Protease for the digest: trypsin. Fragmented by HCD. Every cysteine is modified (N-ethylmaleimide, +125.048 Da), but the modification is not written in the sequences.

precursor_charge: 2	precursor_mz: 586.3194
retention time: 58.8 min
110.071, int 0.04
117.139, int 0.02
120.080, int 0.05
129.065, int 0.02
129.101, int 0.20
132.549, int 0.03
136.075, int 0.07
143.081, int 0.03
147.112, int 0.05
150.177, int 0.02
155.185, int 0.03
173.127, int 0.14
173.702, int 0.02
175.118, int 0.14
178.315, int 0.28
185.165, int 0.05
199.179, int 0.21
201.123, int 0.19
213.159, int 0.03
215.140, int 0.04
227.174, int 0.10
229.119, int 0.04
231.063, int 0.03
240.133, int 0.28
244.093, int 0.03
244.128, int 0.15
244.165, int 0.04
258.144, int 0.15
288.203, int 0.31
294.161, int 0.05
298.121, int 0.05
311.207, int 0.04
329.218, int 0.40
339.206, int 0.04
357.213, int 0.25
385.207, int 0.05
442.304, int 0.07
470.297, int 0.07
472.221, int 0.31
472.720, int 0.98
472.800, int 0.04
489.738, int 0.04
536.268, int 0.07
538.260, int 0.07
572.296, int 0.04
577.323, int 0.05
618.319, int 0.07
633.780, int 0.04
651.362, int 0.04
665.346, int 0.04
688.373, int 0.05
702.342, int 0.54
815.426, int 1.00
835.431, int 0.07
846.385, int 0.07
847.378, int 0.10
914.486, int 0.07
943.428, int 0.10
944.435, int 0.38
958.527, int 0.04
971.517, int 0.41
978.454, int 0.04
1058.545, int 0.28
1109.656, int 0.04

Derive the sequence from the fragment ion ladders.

For the precursor at m/z 586.3194 in charge state 2+, the neutral mass is 1170.624 Da.

From the C-terminus, the y series, with water plus one proton (19.018) as its origin:
y1 175.118: +156.100 = R
y2 288.203: +113.085 = L/I
y? 702.342: +414.139 = a gap (could be C(+125.05) + W, in either order)
y? 815.426: +113.084 = L/I
y? 914.486: +99.060 = V
y? 971.517: +57.031 = G
y? 1058.545: +87.028 = S
Delta (MH+ - last y): 113.09 = L/I

b series, N-terminal residue first, counted from a proton (1.007):
b2 201.123: +200.116 = a gap (could be L/I + S, or T + V, in either order)
b3 258.144: +57.021 = G
b4 357.213: +99.069 = V
b5 470.297: +113.084 = L/I

Combined: LSGVL<gap 414.139>LR. These steps give only the mass of each gap. Each L may be isoleucine.

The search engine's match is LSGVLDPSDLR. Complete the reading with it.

414.139 Da is DPSD, whose residues add up to 414.139.
Whole peptide: calculated 1170.624 Da, measured 1170.624.

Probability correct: 0.99
Annotation:
- 173.13: a_2
- 175.12: y_1
- 185.17: int VL-CO
- 201.12: b_2
- 213.16: int VL
- 229.12: int LD
- 240.13: b_3-H2O
- 244.13: int SGV
- 258.14: b_3
- 288.20: y_2
- 294.16: y_5++
- 329.22: a_4
- 339.21: b_4-H2O
- 357.21: b_4
- 385.21: int GVLD
- 442.30: a_5
- 470.30: b_5
- 702.34: y_6
- 815.43: y_7
- 914.49: y_8
- 971.52: y_9
- 1058.55: y_10